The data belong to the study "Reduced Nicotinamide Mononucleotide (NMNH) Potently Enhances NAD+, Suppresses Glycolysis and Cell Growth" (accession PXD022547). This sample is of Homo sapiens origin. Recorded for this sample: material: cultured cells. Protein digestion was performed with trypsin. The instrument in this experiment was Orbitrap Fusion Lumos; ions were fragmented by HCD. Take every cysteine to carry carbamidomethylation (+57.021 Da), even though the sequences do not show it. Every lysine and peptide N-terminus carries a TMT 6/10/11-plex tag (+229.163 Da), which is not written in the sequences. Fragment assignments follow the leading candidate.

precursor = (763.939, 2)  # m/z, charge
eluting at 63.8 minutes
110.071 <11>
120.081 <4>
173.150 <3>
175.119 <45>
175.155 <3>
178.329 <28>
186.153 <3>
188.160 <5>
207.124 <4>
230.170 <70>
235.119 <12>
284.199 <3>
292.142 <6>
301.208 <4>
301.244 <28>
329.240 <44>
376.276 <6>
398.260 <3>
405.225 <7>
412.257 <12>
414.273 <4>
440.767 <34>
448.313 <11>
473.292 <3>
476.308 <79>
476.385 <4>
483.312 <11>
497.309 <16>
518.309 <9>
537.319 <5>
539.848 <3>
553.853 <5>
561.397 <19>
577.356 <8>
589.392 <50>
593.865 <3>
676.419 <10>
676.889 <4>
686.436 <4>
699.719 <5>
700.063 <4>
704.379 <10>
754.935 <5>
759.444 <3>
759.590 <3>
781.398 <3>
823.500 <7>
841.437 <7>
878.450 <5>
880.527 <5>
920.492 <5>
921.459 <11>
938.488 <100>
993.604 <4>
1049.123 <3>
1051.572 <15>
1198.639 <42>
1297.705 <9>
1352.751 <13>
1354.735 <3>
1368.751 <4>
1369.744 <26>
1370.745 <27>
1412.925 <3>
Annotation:
* 175.119 = y1 +R
* 704.379 = y6
* 841.437 = y7 +H
* 938.488 = y8 +P
* 1051.572 = y9 +I
* 1198.639 = y10 +F
* 329.240 = b1 +V
* 476.308 = b2 +F
* 589.392 = b3 +I
* 823.500 = b5 +PH
* 412.257 = b5 2+
* 880.527 = b6 +G
* 440.767 = b6 2+
* 993.604 = b7 +L
* 497.309 = b7 2+
* 553.853 = b8 2+ +I
* 1352.751 = b10 +MD
* 676.889 = b10 2+
* 921.459 = y8-NH3
* 301.244 = a1
* 448.313 = a2
* 561.397 = a3
* 754.935 = p-H2O 2+
* 207.124 = internal PH-CO
* 235.119 = internal PH
* 284.199 = internal GLI
* 292.142 = internal PHG
* 405.225 = internal IPHG
* 518.309 = internal PHGLI
* 110.071 = imm. H
* 120.081 = imm. F
* 230.170 = cleaved tag
Potential peptides: {"VFIPHGLIMDR": "confident, 99%"}
Mods: only the fixed ones
Molecular formula: C68[13C]4H116N17[15N]O16S
Monoisotopic mass: 1525.8642 Da
Explained intensity: 77%
Bond coverage: 9 of 10
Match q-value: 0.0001
Precursor neutral mass: 1525.863 Da
Order not fixed by the main ion series: M9-D10